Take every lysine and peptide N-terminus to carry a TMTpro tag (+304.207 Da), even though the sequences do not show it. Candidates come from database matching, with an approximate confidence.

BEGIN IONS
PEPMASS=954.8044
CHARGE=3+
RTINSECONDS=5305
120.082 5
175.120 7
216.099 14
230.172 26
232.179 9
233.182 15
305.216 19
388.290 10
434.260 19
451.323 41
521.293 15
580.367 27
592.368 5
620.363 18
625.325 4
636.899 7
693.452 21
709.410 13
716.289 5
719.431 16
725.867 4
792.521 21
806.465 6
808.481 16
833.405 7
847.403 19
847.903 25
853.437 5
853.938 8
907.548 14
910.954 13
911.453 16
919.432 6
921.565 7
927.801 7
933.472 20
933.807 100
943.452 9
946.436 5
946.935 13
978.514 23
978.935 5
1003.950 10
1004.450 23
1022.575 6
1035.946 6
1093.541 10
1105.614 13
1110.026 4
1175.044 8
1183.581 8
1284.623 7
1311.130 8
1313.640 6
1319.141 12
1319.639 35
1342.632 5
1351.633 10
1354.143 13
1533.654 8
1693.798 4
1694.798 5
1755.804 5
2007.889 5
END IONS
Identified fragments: 305.22 -> cleaved tag | 434.26 -> b1 | 451.32 -> y1 | 521.29 -> b2 | 580.37 -> y2 | 592.37 -> a3 | 620.36 -> b3 | 625.33 -> b9^2 | 693.45 -> y3 | 719.43 -> b4 | 792.52 -> y4 | 806.47 -> b5 | 847.40 -> b13^2 | 847.90 -> b13^2 isotope | 907.55 -> y5 | 933.47 -> precursor-CH4SO^3 | 978.51 -> b7 | 1022.58 -> y6 | 1035.95 -> b16^2 | 1093.54 -> b8 | 1105.61 -> y7-CH4SO | 1693.80 -> b13 | 1694.80 -> b13 isotope
Proposed peptide: ESVVSGDDRAEEDM(ox)DDVLEK
Est. probability: 0.99
Modifications: oxidation on M14
Elemental formula: C105[13C]14H194N26[15N]4O48S
Error: +6.3 ppm
Bond coverage: 15 of 19
Source protein: Microtubule-associated protein 1B (Map1b, P14873)
Position in protein: 988-1007
Protein's organism: Mus musculus
Stretches of unproven order: G6-D7, A10-D13

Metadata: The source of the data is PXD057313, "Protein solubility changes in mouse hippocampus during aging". Sampled organism(s): Mus musculus. Recorded for this sample: run type: fraction series; material: hippocampus; fraction: 13. Digestion of the proteins employed trypsin. Which instrument and fragmentation? Orbitrap Exploris 480 and HCD.